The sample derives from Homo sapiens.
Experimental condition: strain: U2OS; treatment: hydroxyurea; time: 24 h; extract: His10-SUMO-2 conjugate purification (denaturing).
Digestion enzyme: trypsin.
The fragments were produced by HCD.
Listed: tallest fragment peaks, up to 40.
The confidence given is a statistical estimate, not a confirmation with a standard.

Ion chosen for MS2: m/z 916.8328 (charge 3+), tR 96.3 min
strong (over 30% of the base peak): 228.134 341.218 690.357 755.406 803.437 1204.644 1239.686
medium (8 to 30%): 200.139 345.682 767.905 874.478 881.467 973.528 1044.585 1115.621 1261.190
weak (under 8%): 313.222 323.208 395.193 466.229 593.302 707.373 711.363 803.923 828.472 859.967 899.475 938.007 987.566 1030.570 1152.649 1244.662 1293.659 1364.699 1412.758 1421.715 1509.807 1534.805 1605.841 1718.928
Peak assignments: y5 = 593.302, y6 = 690.357, y6^2 = 345.682, y7 = 803.437, y8 = 874.478, y9 = 987.566, y10 = 1044.585, y11 = 1115.621, y12 = 1244.662, y14 = 1412.758, y15 = 1509.807, y15^2 = 755.406, y23^2 = 1204.644, y24^2 = 1261.190, b2 = 228.134, b3 = 341.218, b7 = 828.472, b10 = 1152.649, b11 = 1239.686, b17^2 = 881.467, b18^2 = 938.007, b19^2 = 973.528, b3-18 = 323.208, a2 = 200.139, a3 = 313.222, int. PPAE = 395.193, int. PPAEA = 466.229
Assignment: NLLPAYRPNLSPPAEAGLALPPTGYR
Assignment confidence: near certain, 99%
Modified residues: none; Molecular formula: C126H198N34O35; Mass error: +0.2 ppm; Share of listed intensity explained: 88%; Bond coverage: 14 of 25; Observed mass: 2747.477 Da